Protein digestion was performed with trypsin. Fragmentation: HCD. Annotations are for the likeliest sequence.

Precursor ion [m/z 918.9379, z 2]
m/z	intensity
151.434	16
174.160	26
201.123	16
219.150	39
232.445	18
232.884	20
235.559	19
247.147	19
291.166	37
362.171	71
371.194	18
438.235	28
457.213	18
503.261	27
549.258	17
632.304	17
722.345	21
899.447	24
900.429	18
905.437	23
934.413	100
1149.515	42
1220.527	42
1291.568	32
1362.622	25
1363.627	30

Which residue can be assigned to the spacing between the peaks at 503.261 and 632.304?
The spacing comes out at 129.043. That corresponds to glutamate (E), residue mass 129.043.

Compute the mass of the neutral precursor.
1835.861 Da, found by subtracting 1.00728 from the m/z and multiplying the difference by 2.

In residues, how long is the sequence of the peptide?
Residue count: 17.

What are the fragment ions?
y4 503.26; y5 +E 632.30; y8 +SSV 905.44; y10 +ED 1149.52; y11 +A 1220.53; y12 +A 1291.57; y13 +A 1362.62; b2 +FV 247.15; b3 +D 362.17; a2 219.15; internal-DIAA 371.19; y13+i 1363.63

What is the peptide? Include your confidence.
* FVDIAAAEDSSVENQNK, confident

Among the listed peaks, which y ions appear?
y4, y5, y8, y10, y11, y12 and y13.